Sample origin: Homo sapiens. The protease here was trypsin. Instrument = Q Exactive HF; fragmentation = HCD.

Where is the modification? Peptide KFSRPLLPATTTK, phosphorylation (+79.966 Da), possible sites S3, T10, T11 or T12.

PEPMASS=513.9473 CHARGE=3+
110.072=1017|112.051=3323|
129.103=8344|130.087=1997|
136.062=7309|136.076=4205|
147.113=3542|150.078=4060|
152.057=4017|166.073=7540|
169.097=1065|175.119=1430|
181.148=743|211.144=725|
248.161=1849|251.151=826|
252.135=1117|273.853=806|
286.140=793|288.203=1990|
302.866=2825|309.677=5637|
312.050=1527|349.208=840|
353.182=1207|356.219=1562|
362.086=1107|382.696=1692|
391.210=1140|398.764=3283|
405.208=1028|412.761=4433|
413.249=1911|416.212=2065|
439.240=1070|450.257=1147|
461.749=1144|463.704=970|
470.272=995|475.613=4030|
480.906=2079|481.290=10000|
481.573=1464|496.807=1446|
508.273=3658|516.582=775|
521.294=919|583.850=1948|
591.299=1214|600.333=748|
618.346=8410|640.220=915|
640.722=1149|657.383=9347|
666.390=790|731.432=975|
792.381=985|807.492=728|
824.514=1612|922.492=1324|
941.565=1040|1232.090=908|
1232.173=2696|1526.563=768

The observation of y6++ at 309.677, y6+ at 618.346 and b7+ at 922.492 is consistent with S3 and inconsistent with T10. Looking at y6++ at 309.677, y6+ at 618.346 and b7+ at 922.492, the match is with S3, not with T11. Placement on S3 fits y2+ at 248.161, y6++ at 309.677 and y6+ at 618.346; placement on T12 does not. The modification sits at S3, so the peptide is KFS[Phospho]RPLLPATTTK.

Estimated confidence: high, 99%
What each peak is:
mz,ion
481.29,p-H3PO4+++
657.38,y12-H3PO4++
618.35,y6+
129.10,y1-H2O+
309.68,y6++
412.76,b7-H3PO4++
508.27,p-NH3+++
147.11,y1+
130.09,y1-NH3+
583.85,y11-H3PO4++
248.16,y2+
824.51,b7-H3PO4+
356.22,b6-H3PO4++
496.81,b9-H3PO4++
922.49,b7+
450.26,y4+
461.75,b7++
169.10,internal PA
941.57,y9+
405.21,b6++
792.38,b6-NH3+
731.43,y7+
521.29,y5+
349.21,y3+
251.15,b4-H3PO4++
600.33,y6-H2O+
211.14,internal PL